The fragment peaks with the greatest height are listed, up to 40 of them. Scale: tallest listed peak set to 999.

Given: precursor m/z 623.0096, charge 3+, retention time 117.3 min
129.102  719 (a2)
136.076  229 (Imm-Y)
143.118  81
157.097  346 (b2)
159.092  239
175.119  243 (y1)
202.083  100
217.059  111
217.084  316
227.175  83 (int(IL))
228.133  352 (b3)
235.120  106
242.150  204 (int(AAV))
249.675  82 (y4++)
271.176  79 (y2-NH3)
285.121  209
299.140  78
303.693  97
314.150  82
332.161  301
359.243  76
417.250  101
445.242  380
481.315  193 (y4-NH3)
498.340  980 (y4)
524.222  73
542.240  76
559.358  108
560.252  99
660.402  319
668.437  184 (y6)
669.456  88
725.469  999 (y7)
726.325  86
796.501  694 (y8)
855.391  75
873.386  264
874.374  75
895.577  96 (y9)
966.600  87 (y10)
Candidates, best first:
- GVAFYYEAAVAGGIPILR	99%
Chemical formula: C89H135N21O23
Calculated monoisotopic mass: 1866.0040 Da
Precursor mass error: +1.6 ppm
Cleavages seen: 9 of 17
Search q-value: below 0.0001
Species: Streptococcus mutans
Residues the ladder does not order: G1-V2, F4-A8, G13-I14, P15-L17

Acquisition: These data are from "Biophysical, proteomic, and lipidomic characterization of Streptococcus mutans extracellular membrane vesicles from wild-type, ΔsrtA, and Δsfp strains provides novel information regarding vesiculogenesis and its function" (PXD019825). The sample comes from Streptococcus mutans serotype C. Recorded for this sample: material: cytoplasmic membrane; medium: Terleckyj defined medium; genotype: srtA deletion. Protease used: trypsin. Which instrument? Q Exactive HF.